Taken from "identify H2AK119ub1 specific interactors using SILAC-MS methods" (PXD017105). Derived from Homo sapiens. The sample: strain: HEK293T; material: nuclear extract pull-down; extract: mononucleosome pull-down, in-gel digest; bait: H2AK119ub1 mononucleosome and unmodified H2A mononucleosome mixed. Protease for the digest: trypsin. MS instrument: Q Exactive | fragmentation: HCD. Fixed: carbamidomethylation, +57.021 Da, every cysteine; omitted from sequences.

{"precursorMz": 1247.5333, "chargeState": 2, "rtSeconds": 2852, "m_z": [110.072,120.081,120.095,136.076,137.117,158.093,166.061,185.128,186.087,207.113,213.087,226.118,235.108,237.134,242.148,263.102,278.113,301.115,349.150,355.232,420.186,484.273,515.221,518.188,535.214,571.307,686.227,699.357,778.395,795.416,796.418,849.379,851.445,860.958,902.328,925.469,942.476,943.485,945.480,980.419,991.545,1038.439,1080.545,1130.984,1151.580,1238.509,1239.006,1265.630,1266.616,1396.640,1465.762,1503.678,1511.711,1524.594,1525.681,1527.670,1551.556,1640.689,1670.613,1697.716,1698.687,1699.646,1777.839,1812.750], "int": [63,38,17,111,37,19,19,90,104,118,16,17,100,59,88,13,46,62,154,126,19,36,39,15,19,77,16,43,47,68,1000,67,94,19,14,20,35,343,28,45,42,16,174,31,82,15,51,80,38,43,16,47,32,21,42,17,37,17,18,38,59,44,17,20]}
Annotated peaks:
y1: 185.128
y2: 242.148
y3: 355.232
y4: 484.273
y5: 571.307
y6: 699.357
y7: 796.418
y8: 943.485
y9: 1080.545
y10: 1151.580
y11: 1265.630
y15 2+: 849.379
y17 2+: 980.419
b2: 235.108
b3: 349.150
b4: 420.186
b5: 535.214
b14: 1551.556
y7-H2O: 778.395
y8-H2O: 925.469
b5-NH3: 518.188
a2: 207.113
prec-H2O 2+: 1238.509
prec-NH3 2+: 1239.006
int(NA-CO): 158.093
int(NA): 186.087
int(PQ): 226.118
int(DF): 263.102
int(YN): 278.113
int(NAD): 301.115
imm H: 110.072
imm F: 120.081
imm Y: 136.076
Peptide matches:
1. AYNADFDGDEMNAHFPQSELGR(+10), 99%
Formula: C100[13C]6H150N26[15N]4O38S; Backbone bonds with an ion: 16 of 21; Neutral mass: 2493.052 Da; Residues whose order the peaks leave open: A1-Y2, F6-D7, G8-M11